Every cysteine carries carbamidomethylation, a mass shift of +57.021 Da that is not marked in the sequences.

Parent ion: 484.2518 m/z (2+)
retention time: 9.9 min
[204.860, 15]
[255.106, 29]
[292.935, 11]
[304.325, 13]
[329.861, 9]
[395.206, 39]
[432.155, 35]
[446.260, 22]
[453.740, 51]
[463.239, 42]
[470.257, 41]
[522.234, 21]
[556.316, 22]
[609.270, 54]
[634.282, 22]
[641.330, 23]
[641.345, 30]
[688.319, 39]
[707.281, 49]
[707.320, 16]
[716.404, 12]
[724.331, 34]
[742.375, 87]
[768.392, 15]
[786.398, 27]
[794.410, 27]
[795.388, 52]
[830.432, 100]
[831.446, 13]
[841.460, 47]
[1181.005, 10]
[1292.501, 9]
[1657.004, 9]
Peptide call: HNVGNTTPK [95%]
Mods: none
Elemental formula: C40H66N14O14
Monoisotopic mass: 966.4883 Da
Cleavages seen: 4 of 8
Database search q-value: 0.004
Source protein: Uncharacterized protein (NEF87_001313, A0ABY6HND5)
Protein positions: 8-16
Order not shown by the fragments: V3-N5, P8-K9
Fragment ions: y4 (446.260); b5 (522.234); b7-NH3 (707.320); y7 (716.404); b7 (724.331); y8 (830.432)

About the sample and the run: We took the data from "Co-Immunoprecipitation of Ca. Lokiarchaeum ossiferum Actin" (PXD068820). Species of origin: Candidatus Lokiarchaeum ossiferum. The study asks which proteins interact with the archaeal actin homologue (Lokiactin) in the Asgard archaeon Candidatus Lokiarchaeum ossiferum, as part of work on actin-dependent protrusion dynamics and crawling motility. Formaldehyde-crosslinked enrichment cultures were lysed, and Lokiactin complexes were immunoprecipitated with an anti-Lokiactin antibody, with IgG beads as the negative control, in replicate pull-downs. Recorded for this sample: material: formaldehyde-crosslinked cell lysate; treatment: IgG beads (control); extract: immunoprecipitation, on-bead digest. Digest: trypsin. Data acquired on timsTOF HT.